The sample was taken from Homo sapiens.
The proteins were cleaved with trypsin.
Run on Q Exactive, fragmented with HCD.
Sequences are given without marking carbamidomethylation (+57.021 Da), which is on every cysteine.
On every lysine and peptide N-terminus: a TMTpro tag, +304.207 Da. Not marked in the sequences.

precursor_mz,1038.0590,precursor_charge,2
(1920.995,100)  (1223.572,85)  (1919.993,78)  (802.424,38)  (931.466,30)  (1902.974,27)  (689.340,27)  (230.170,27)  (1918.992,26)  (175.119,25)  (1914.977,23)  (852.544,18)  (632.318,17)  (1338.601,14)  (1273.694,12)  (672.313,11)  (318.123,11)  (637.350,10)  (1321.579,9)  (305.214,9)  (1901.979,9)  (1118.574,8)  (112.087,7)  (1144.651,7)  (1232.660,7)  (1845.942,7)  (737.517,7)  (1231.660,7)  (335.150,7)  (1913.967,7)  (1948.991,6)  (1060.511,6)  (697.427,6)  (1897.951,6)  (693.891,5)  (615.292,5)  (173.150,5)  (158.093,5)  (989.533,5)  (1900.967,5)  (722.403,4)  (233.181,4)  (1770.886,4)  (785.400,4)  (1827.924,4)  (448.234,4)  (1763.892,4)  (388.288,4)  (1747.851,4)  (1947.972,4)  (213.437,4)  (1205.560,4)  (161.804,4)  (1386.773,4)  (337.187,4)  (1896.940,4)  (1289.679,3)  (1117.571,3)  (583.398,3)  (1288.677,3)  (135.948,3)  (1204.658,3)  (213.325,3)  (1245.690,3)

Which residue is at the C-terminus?
Arginine, i.e. R.

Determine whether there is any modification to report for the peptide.
No, none to report.

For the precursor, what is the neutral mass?
Computed: 2074.103 Da. Method: (m/z − 1.00728) × 2.

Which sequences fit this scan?
KDYEEIGPSICR [0.99]

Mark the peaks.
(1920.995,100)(?)  (1223.572,85)(y10+)  (1919.993,78)(?)  (802.424,38)(y7+)  (931.466,30)(y8+)  (1902.974,27)(?)  (689.340,27)(y6+)  (230.170,27)(?)  (1918.992,26)(?)  (175.119,25)(y1+)  (1914.977,23)(?)  (852.544,18)(b2+)  (632.318,17)(y5+)  (1338.601,14)(y11+)  (1273.694,12)(b5+)  (672.313,11)(y6-NH3+)  (318.123,11)(y2-NH3+)  (637.350,10)(?)  (1321.579,9)(y11-NH3+)  (305.214,9)(tag ion)  (1901.979,9)(?)  (1118.574,8)(?)  (112.087,7)(immonium R-NH3)  (1144.651,7)(b4+)  (1232.660,7)(?)  (1845.942,7)(?)  (737.517,7)(b1+)  (1231.660,7)(?)  (335.150,7)(y2+)  (1913.967,7)(?)  (1948.991,6)(?)  (1060.511,6)(y9+)  (697.427,6)(?)  (1897.951,6)(?)  (693.891,5)(b6++)  (615.292,5)(y5-NH3+)  (173.150,5)(?)  (158.093,5)(y1-NH3+)  (989.533,5)(?)  (1900.967,5)(?)  (722.403,4)(b7++)  (233.181,4)(?)  (1770.886,4)(?)  (785.400,4)(y7-NH3+)  (1827.924,4)(?)  (448.234,4)(y3+)  (1763.892,4)(?)  (388.288,4)(?)  (1747.851,4)(?)  (1947.972,4)(?)  (213.437,4)(?)  (1205.560,4)(y10-H2O+)  (161.804,4)(?)  (1386.773,4)(b6+)  (337.187,4)(?)  (1896.940,4)(?)  (1289.679,3)(?)  (1117.571,3)(?)  (583.398,3)(?)  (1288.677,3)(?)  (135.948,3)(?)  (1204.658,3)(?)  (213.325,3)(?)  (1245.690,3)(a5+)

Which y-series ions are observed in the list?
y1, y2, y3, y5, y6, y7, y8, y9, y10 and y11.

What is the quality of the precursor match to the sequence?
Taking 1038.0580 as the calculated m/z, the error equals +1.0 ppm.

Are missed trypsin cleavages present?
Missed after K1; count 1.